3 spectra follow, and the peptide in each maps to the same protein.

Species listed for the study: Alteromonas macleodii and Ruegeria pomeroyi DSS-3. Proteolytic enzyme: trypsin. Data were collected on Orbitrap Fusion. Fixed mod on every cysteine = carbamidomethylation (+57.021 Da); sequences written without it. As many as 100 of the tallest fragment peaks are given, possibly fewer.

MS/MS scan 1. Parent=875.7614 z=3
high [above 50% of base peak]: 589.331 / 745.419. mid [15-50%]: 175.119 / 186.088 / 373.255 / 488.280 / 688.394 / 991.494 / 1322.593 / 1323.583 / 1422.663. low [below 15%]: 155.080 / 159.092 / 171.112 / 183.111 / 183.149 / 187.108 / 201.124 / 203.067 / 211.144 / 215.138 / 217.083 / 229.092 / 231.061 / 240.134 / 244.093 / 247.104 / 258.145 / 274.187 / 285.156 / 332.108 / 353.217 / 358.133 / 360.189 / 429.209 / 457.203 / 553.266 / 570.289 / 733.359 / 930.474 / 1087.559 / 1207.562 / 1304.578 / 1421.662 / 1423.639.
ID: GDGQVLYTLASVVDDTDMGVTDVVR (confident)
Peak assignments:
175.119 y1
274.187 y2
373.255 y3
488.280 y4
589.331 y5
688.394 y6
745.419 y7
991.494 y9
1207.562 y11
1322.593 y12
1421.662 y13
358.133 b4
457.203 b5
570.289 b6
733.359 b7
1304.578 y12-H2O
553.266 b6-NH3
429.209 a5
183.111 int(VT-H2O)
186.088 int(GQ)
187.108 int(SV)
201.124 int(VT)
203.067 int(DD-CO)
215.138 int(TL)
217.083 int(DT)
231.061 int(DD)
240.134 int(ASV-H2O)
258.145 int(ASV)
285.156 int(GQV)
332.108 int(DDT)

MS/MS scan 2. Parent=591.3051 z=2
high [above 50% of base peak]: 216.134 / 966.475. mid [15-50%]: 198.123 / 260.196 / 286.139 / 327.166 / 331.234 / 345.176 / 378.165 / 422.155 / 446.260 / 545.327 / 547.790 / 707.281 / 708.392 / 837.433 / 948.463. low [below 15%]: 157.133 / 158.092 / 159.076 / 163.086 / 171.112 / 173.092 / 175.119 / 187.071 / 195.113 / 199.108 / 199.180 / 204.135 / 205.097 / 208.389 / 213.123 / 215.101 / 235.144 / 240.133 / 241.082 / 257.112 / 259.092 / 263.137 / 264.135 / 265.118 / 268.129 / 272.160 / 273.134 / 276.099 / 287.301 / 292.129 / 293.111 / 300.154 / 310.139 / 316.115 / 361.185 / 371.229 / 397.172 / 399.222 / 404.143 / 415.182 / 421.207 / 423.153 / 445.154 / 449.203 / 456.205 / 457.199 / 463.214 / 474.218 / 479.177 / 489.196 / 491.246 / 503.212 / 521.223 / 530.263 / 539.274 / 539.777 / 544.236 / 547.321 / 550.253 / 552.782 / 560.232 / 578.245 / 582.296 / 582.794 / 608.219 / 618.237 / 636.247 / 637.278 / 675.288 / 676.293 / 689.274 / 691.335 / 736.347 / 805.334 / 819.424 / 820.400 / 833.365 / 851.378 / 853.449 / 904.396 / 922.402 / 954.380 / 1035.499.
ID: SKEEYVDAIK (confident)
Peak assignments:
260.196 y2
331.234 y3
446.260 y4
545.327 y5
708.392 y6
837.433 y7
966.475 y8
547.790 y9++
216.134 b2
345.176 b3
474.218 b4
637.278 b5
736.347 b6
851.378 b7
1035.499 b9
819.424 y7-H2O
820.400 y7-NH3
948.463 y8-H2O
539.274 y9-NH3++
198.123 b2-H2O
199.108 b2-NH3
327.166 b3-H2O
456.205 b4-H2O
310.139 b5-H2O++
833.365 b7-H2O
904.396 b8-H2O
582.296 prec-H2O++
582.794 prec-NH3++
159.076 int(DA-CO)
187.071 int(DA)
215.101 int(VD)
235.144 int(YV-CO)
241.082 int(EE-H2O)
259.092 int(EE)
263.137 int(YV)
265.118 int(EY-CO)
286.139 int(VDA)
293.111 int(EY)
300.154 int(DAI)
378.165 int(YVD)
399.222 int(VDAI)
404.143 int(EEY-H2O)
422.155 int(EEY)
449.203 int(YVDA)
521.223 int(EEYV)
550.253 int(KEEY)
539.777 y9-NH3++ isotope

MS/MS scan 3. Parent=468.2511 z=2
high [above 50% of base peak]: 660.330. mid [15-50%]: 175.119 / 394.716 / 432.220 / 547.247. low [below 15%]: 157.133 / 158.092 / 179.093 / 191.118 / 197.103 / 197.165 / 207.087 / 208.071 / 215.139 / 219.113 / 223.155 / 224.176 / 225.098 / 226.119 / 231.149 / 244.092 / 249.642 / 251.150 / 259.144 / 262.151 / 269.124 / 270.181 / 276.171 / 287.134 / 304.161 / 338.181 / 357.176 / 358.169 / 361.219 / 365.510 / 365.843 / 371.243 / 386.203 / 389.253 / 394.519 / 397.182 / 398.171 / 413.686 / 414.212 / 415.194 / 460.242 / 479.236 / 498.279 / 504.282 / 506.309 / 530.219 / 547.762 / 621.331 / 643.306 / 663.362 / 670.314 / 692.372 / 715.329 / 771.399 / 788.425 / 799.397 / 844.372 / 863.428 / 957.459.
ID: FKLDQER (confident)
Peak assignments:
175.119 y1
304.161 y2
432.220 y3
547.247 y4
660.330 y5
788.425 y6
394.716 y6++
276.171 b2
389.253 b3
504.282 b4
158.092 y1-NH3
287.134 y2-NH3
414.212 y3-H2O
415.194 y3-NH3
530.219 y4-NH3
643.306 y5-NH3
771.399 y6-NH3
386.203 y6-NH3++
259.144 b2-NH3
371.243 b3-H2O
244.092 int(DQ)
357.176 int(LDQ)
Likely also present: AFSHLEGCHVSR, charge 3, m/z 467.22; its peaks: b2 219.113, y2 262.151, y3 361.219, y4 498.279, y6 715.329, y7 844.372, y8 957.459

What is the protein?
Glutamate--tRNA ligase 1 (gltX1, Q5LWB2, Ruegeria pomeroyi).

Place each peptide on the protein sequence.
SKEEYVDAIK (50-59), FKLDQER (147-153), GDGQVLYTLASVVDDTDMGVTDVVR (179-203).

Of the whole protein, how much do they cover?
Covered: 42 of 443 residues = 9%.